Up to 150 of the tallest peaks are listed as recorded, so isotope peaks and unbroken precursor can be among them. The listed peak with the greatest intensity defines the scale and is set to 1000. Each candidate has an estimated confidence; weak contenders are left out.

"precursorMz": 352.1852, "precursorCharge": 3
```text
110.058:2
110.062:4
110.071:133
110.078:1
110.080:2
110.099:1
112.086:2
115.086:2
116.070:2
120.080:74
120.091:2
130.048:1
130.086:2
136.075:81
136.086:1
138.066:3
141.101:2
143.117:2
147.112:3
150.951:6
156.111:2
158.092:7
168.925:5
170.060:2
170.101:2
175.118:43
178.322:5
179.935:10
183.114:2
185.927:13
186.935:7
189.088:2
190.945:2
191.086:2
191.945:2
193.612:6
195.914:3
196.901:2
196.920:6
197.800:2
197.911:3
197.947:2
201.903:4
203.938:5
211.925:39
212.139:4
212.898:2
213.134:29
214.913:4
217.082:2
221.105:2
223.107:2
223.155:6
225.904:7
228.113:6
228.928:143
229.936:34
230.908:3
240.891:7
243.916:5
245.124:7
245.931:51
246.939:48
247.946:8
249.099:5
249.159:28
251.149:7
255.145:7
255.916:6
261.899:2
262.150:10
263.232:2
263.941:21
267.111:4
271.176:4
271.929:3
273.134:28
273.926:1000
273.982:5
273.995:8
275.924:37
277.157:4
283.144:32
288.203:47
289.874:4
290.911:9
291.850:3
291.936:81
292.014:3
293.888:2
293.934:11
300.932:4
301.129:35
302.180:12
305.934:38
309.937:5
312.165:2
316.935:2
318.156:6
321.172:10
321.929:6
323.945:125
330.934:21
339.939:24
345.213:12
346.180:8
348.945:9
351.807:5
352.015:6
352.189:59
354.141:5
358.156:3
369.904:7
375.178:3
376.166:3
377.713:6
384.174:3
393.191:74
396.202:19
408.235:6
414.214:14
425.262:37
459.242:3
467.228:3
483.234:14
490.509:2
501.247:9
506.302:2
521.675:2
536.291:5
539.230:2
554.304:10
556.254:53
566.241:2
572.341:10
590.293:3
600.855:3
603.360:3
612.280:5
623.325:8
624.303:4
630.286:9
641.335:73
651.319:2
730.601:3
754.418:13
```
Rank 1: HYISEHIR (almost certain)
Modifications: none; Molecular formula: C47H71N15O13; Mass error: -1.7 ppm; Intensity explained: 22%; Bonds covered: 7 of 7; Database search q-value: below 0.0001; Measured neutral mass: 1053.534 Da; Stretches of unproven order: none
What each peak is: 110.071 [H immonium], 112.086 [R-NH3 immonium], 136.075 [Y immonium], 158.092 [y1-NH3], 175.118 [y1], 213.134 [y3²⁺], 271.176 [y2-NH3], 273.134 [a2], 288.203 [y2], 301.129 [b2], 312.165 [y5-H2O²⁺], 321.172 [y5²⁺], 346.180 [parent-H2O³⁺], 354.141 [internal SEH], 377.713 [y6²⁺], 384.174 [b6²⁺], 396.202 [b3-H2O], 408.235 [y3-NH3], 414.214 [b3], 425.262 [y3], 459.242 [y7²⁺], 467.228 [internal ISEH], 483.234 [b4-H2O], 501.247 [b4], 536.291 [y4-H2O], 554.304 [y4], 612.280 [b5-H2O], 623.325 [y5-H2O], 624.303 [y5-NH3], 630.286 [b5], 641.335 [y5], 754.418 [y6]

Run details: The study covers Yarrowia lipolytica and Rhodotorula toruloides. The sample: strain: IFO0880; material: cells; method: label-free data-dependent acquisition, Orbitrap Fusion Lumos. The proteins were cleaved with trypsin. Fragment ions were generated by HCD.